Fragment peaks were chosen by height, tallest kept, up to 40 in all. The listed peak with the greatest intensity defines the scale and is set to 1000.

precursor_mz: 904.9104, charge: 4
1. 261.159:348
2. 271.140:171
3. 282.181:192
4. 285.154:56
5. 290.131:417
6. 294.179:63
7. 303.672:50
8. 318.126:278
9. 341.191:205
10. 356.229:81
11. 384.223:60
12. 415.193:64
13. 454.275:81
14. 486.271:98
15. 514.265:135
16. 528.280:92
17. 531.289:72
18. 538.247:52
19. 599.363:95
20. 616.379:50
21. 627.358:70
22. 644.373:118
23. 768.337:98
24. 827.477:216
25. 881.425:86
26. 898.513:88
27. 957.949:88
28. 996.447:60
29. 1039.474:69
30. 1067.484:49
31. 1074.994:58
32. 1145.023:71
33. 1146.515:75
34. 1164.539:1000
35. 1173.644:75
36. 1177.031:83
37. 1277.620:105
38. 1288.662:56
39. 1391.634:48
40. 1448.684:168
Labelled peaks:
341.191	y3
454.275	y4
827.477	y7
898.513	y8
1173.644	y10
1288.662	y11
957.949	y16^2
1039.474	y17^2
1074.994	y18^2
1177.031	y20^2
318.126	b2
1145.023	y20-CH4SO^2
290.131	a2
282.181	PLA internal
486.271	PLAFG internal
Suggested sequence: MWPLAFGSGM(ox)GLGM(ox)AYSNC(cam)QHDFQAPYLLHGK, 85%
Modifications: oxidation on M10, oxidation on M14 and carbamidomethylation on C19
Molecular formula: C162H234N42O45S4
Mass error: -2.0 ppm
Bonds covered: 11 of 31
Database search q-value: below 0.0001
Source protein: MICOS complex subunit MIC10 (MICOS10, Q5TGZ0)
Protein's organism: Homo sapiens
Residues the ladder does not order: M1-W2, P3-L12, G13-M14, S17-H21, F23-Q24, P26-L28, H30-K32

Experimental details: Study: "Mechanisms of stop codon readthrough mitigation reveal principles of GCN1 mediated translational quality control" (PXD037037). Organisms in this study: Caenorhabditis elegans and Homo sapiens. Worm lysates were used for GFP-Trap or UV-crosslinked biotinylated-probe mRNA pull-down. Bound proteins were digested on-bead with the iST kit (trypsin) and measured label-free on a Q Exactive HF. Proteolytic enzyme: trypsin. How were the spectra acquired? On Q Exactive HF, using HCD.